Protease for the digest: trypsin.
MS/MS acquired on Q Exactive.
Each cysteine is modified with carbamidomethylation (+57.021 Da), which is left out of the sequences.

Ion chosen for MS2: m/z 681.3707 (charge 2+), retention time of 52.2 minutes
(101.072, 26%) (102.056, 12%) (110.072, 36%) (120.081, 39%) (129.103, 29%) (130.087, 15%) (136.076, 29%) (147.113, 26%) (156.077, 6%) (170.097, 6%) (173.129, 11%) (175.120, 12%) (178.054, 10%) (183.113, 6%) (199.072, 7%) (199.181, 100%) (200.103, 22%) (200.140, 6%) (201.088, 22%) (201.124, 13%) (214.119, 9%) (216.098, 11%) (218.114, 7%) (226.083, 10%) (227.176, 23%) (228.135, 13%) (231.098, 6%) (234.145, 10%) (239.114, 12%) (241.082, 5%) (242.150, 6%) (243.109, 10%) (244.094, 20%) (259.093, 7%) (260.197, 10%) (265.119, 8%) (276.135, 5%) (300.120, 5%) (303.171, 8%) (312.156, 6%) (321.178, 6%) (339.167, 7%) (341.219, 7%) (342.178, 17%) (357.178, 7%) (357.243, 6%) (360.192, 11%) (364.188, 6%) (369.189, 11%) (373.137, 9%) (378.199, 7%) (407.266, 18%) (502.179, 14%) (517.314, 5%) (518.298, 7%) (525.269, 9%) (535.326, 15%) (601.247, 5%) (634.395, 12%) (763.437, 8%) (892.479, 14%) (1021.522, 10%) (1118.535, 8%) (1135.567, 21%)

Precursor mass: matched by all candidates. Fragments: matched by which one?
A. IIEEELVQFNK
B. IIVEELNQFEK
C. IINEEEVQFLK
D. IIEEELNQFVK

The answer is C, IINEEEVQFLK.

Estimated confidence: very strong, 99%
Matched peaks: 199.181 (a_2+) | 120.081 (immonium F) | 129.103 (y_1-H2O+) | 101.072 (immonium Q) | 147.113 (y_1+) | 227.176 (b_2+) | 1135.567 (y_9+) | 407.266 (y_3+) | 535.326 (y_4+) | 130.087 (y_1-NH3+) | 892.479 (y_7+) | 502.179 (internal NEEE) | 102.056 (immonium E) | 634.395 (y_5+) | 1021.522 (y_8+) | 260.197 (y_2+) | 373.137 (internal NEE) | 763.437 (y_6+) | 1118.535 (y_9-NH3+) | 518.298 (y_4-NH3+) | 357.178 (internal INE) | 339.167 (internal INE-H2O) | 341.219 (b_3+) | 517.314 (y_4-H2O+)